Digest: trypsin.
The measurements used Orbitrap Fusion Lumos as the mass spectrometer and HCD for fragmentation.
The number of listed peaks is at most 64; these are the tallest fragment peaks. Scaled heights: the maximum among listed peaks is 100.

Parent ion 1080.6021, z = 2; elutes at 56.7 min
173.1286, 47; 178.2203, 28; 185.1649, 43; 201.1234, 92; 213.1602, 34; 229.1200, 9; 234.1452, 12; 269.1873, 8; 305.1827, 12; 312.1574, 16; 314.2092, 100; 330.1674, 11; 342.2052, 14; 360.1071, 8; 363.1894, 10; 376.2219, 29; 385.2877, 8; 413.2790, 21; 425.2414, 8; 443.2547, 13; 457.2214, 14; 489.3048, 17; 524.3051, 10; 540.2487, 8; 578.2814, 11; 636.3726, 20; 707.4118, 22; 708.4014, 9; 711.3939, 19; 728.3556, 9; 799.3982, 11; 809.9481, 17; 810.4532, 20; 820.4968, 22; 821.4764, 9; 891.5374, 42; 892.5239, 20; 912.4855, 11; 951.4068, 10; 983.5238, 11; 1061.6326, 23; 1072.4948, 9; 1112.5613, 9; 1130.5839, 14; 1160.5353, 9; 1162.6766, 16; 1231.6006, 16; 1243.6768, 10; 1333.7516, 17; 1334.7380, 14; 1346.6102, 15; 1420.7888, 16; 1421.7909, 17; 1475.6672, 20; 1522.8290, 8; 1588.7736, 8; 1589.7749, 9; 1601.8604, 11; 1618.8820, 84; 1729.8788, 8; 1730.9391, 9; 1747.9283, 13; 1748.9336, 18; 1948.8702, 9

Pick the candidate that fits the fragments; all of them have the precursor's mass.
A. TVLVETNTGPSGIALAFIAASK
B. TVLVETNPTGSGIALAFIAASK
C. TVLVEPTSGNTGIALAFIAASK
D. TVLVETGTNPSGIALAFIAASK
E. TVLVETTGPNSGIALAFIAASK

Chosen: C (TVLVEPTSGNTGIALAFIAASK).

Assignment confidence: 0.99
Ion assignments:
m/z 173.13: a2
m/z 185.16: int. VL-CO
m/z 201.12: b2
m/z 213.16: int. VL
m/z 229.12: int. VE
m/z 234.15: y2
m/z 305.18: y3
m/z 314.21: b3
m/z 342.21: int. LVE
m/z 376.22: y4
m/z 413.28: b4
m/z 489.30: y5
m/z 524.31: b5-H2O
m/z 636.37: y6
m/z 707.41: y7
m/z 809.95: y17^2
m/z 810.45: y17^2 13C
m/z 820.50: y8
m/z 891.54: y9
m/z 1061.63: y11
m/z 1162.68: y12
m/z 1333.75: y14
m/z 1420.79: y15
m/z 1421.79: y15 13C
m/z 1601.86: y17-NH3
m/z 1618.88: y17
m/z 1747.93: y18
m/z 1748.93: y18 13C